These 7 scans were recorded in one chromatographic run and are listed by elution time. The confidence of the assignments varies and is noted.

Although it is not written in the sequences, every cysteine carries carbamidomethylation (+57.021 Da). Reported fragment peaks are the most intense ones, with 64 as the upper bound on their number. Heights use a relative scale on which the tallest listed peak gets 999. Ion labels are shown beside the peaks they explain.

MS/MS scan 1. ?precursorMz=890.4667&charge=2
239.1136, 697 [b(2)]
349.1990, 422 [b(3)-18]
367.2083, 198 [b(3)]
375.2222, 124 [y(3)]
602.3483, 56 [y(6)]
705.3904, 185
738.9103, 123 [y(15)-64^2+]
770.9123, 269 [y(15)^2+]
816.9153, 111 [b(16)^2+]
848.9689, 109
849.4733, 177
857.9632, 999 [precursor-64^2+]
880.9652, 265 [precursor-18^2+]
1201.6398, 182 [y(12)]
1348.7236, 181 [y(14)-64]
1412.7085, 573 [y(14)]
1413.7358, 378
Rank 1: HTKPNPM(+15.99)AGVQGGIVEK isolated at M+1
Assignment confidence: 0.65
Next best: HTKPNPMSGVQGGIVEK isolated at M+1, probability 0.25
Measured neutral mass: 1778.919 Da (M+1 peak)

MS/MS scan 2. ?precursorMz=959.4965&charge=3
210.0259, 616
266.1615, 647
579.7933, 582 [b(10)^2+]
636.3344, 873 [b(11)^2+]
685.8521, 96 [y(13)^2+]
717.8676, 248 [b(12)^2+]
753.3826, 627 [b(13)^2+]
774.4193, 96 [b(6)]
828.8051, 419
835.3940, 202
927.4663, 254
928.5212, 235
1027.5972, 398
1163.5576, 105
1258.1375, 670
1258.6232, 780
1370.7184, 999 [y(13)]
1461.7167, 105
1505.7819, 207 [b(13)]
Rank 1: RHPHVFPTGELYAPVDTPSLSEAQVK isolated at M+1
Assignment confidence: 0.60
Next best: other, probability 0.40
Measured neutral mass: 2875.468 Da (M+1 peak)

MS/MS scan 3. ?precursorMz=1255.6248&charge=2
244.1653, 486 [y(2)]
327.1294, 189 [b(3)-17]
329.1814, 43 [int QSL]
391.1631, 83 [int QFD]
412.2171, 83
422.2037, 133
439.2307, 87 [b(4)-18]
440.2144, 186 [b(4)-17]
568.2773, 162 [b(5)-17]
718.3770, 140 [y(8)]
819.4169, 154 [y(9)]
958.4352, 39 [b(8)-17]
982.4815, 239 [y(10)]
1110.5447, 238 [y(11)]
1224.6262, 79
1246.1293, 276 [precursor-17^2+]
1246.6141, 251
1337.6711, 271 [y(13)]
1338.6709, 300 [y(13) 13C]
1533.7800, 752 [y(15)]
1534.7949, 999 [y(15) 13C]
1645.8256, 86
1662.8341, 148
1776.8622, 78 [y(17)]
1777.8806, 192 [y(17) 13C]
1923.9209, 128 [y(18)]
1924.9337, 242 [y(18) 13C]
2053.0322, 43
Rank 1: QQSLQFDQPVNIQYTSGTTGAPK isolated at M+2
Assignment confidence: 0.85
Next best: other, probability 0.15
Protein: Long-chain-fatty-acid-CoA ligase (PP_4063, Q88FM6)
Measured neutral mass: 2509.235 Da (M+2 peak)

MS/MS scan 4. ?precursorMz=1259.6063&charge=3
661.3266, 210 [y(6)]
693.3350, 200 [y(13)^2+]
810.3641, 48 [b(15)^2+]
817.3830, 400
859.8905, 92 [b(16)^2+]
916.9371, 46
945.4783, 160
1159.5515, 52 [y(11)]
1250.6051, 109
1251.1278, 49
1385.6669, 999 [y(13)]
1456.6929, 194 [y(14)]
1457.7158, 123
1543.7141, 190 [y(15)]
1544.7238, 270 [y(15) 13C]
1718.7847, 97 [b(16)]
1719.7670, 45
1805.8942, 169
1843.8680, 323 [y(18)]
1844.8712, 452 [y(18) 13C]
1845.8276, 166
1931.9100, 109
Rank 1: AFVAGDSNQQRGECVVLVGGWSAPEGEQAISAEAQR isolated at M+3
Assignment confidence: 0.60
Next best: other, probability 0.40
Measured neutral mass: 3775.797 Da (M+3 peak)

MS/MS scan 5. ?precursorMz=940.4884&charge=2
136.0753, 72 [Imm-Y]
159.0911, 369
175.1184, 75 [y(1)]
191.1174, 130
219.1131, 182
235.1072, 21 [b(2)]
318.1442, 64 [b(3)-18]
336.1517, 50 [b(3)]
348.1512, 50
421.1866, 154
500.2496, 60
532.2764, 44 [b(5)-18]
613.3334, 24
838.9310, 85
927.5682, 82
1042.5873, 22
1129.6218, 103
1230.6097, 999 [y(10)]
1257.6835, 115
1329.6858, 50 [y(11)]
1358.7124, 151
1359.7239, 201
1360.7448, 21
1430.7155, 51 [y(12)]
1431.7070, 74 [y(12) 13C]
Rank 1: YATLTVPQLEQMLSER isolated at M+1
Assignment confidence: 0.90
Protein: Mechanosensitive channel protein, intermediate (Smaller, MscS-like) conductance, K+ efflux (kefA, Q88CW3)
Measured neutral mass: 1878.962 Da (M+1 peak)

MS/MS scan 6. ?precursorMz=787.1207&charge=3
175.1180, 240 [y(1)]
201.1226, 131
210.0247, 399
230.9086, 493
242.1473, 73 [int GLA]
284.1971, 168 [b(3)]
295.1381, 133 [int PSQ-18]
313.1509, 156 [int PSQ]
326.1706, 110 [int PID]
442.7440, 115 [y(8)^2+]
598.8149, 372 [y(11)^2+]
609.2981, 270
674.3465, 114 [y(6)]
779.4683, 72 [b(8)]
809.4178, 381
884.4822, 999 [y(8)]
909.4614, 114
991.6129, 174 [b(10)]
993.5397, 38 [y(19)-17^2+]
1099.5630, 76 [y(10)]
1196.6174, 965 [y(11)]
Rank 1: LGLAPIDVLVVAPSQPLDEIAAR isolated at M+2
Assignment confidence: 0.85
Next best: other, probability 0.15
Protein: PNPLA domain-containing protein (PP_1736, Q88M39)
Measured neutral mass: 2358.340 Da (M+2 peak)

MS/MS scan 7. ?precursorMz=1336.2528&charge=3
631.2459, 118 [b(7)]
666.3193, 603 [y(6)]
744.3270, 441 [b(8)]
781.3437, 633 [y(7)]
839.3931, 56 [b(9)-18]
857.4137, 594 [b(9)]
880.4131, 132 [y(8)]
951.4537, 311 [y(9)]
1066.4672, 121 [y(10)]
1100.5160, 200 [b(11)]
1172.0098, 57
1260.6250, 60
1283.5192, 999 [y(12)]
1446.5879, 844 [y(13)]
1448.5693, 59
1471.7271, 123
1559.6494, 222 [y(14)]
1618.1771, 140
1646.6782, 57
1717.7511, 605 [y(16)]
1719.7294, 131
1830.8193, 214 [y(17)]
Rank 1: GGEQGAMLIGWSGDNGDPDNW(+15.99)LGTLYGCDAVDGNNFSK isolated at M+3
Assignment confidence: 0.65
Next best: GGEQGAMLIGW(+15.99)SGDNGDPDNWLGTLYGCDAVDGNNFSK isolated at M+3, probability 0.15; GGEQGAMLIGWSGDNGDP(+15.99)DNWLGTLYGCDAVDGNNFSK isolated at M+3, probability 0.10
Protein: Dipeptide ABC transporter-periplasmic binding protein (dppA-III, Q88PG5)
Measured neutral mass: 4005.737 Da (M+3 peak)

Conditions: The biological source of the sample is Pseudomonas putida KT2440. Sample conditions: strain: PaW85 (KT2440 isogenic); material: whole cells; genotype: truA deletion; medium: M9 glucose + casamino acids; time: mid-log phase. The protease used was trypsin. Which instrument? LTQ Orbitrap XL.